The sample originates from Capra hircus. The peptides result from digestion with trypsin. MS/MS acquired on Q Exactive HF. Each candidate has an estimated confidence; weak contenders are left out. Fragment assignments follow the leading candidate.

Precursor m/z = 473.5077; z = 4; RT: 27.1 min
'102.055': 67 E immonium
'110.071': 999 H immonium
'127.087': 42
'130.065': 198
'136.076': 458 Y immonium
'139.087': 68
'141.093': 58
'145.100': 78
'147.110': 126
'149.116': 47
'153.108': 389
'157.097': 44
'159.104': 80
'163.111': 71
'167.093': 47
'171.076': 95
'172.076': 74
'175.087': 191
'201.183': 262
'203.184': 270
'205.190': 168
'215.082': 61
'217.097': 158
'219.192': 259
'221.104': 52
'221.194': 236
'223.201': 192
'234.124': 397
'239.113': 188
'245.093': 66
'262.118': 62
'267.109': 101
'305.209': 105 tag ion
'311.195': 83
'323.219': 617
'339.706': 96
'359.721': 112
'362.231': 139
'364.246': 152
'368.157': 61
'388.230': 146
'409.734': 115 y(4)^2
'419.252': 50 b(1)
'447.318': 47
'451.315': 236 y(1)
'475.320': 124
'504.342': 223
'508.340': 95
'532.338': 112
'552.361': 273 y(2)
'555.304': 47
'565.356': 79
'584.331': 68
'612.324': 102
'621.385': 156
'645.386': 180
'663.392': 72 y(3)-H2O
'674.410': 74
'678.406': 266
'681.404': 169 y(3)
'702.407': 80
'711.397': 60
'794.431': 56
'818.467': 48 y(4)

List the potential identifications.
(+304.21)-NFGSYVTHETK(+304.21), 99%